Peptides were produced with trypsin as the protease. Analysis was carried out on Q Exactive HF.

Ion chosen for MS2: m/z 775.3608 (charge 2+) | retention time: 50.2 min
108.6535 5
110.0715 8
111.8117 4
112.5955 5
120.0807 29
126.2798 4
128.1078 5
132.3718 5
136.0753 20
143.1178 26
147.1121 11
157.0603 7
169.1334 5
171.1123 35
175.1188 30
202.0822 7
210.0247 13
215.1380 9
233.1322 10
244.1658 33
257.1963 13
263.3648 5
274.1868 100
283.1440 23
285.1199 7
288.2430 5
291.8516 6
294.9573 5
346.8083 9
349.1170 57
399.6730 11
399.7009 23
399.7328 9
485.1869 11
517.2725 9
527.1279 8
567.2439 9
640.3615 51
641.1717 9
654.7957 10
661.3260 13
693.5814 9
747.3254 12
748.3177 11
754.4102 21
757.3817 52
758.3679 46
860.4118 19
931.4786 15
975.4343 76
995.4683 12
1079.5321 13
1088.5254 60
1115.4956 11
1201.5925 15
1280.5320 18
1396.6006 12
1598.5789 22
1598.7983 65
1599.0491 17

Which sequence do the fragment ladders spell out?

The neutral mass of the precursor (m/z 775.3608, 2+) is 1548.707 Da.

y series | from C-terminus | start H2O + H+ (19.018):
y1 175.1188: +156.1010 = R
y2 274.1868: +99.0680 = V
y4 517.2725: +243.0857 = maybe D + Q, or E + N, or G + W; order not shown
y6 747.3254: +230.0529 = possibly D + D
y7 860.4118: +113.0864 = L/I
y8 975.4343: +115.0225 = D
y9 1088.5254: +113.0911 = L/I
How far from the last y ion to MH+? 461.19 = unidentified residues

b fragments, read from the N-terminus, starting with one proton (1.007):
b2 202.0822: +201.0749 = maybe N + S; order not shown
b3 349.1170: +147.0348 = M(+15.99)

b 349.1170 plus y 1088.5254 differs from the neutral mass plus two protons by 113.08 = L/I

Result: [201.0749]M[+15.9949]LLDL[230.0529][243.0857]VR, incomplete where a mass is shown. Read L as L or I.

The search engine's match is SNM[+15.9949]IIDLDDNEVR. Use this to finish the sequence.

201.0749 = SN (calculated 201.075)
230.0529 = DD (calculated 230.054)
243.0857 = NE (calculated 243.086)
The whole peptide comes to 1548.709 Da, against 1548.707 measured.

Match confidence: 99%
Identified fragments:
| m/z | ion |
|---|---|
| 175.1188 | y1 |
| 274.1868 | y2 |
| 517.2725 | y4 |
| 747.3254 | y6 |
| 860.4118 | y7 |
| 975.4343 | y8 |
| 1088.5254 | y9 |
| 202.0822 | b2 |
| 349.1170 | b3 |
| 285.1199 | b3-CH4SO |